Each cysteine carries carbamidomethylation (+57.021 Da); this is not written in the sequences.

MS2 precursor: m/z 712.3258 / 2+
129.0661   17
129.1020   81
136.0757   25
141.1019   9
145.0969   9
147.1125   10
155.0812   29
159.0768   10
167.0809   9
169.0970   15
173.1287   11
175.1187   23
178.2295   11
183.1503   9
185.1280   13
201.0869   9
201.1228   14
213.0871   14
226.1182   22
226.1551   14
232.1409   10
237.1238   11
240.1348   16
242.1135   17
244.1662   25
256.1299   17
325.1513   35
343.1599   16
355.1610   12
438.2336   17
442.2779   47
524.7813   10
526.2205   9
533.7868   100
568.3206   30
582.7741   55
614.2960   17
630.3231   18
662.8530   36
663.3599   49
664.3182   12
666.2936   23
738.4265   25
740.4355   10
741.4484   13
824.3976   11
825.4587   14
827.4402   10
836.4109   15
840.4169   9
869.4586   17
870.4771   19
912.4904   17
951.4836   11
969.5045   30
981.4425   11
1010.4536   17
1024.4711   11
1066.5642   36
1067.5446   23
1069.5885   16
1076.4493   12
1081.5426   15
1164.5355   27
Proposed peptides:
#1 AGMPGSSGLGS[Phospho]PLGR - 99%
Modified residues: phosphorylation on S11 | Formula: C55H95N18O22PS | Precursor error: +3.1 ppm | Intensity explained: 39% | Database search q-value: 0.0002 | Protein match: Bridge-like lipid transfer protein family member 1 (Bltp1, A2AAE1) | Taxon: Mus musculus
Fragment matches: b2 at 129.0661; y1 at 175.1187; y2 at 232.1409; internal PGS at 242.1135; y4 at 442.2779; y12-H3PO4++ at 533.7868; y6-H3PO4 at 568.3206; y12++ at 582.7741; y6 at 666.2936; y8-H3PO4 at 738.4265; y9-H3PO4 at 825.4587; y8 at 836.4109; y10-H3PO4 at 912.4904; y11-H3PO4 at 969.5045; b12-H3PO4 at 981.4425; y10 at 1010.4536; y12-H3PO4 at 1066.5642; y12 at 1164.5355

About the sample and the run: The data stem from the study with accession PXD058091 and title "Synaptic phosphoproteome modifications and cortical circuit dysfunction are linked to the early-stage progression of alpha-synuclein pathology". Sample species: Mus musculus. Sample conditions: strain: C57; material: sensorimotor cortex homogenate; treatment: alpha-synuclein preformed fibrils; time: 3 months post-injection; extract: phosphopeptide enrichment (PolyMAC). The proteins underwent trypsin digestion. The measurements used Orbitrap Fusion Lumos as the mass spectrometer and HCD for fragmentation.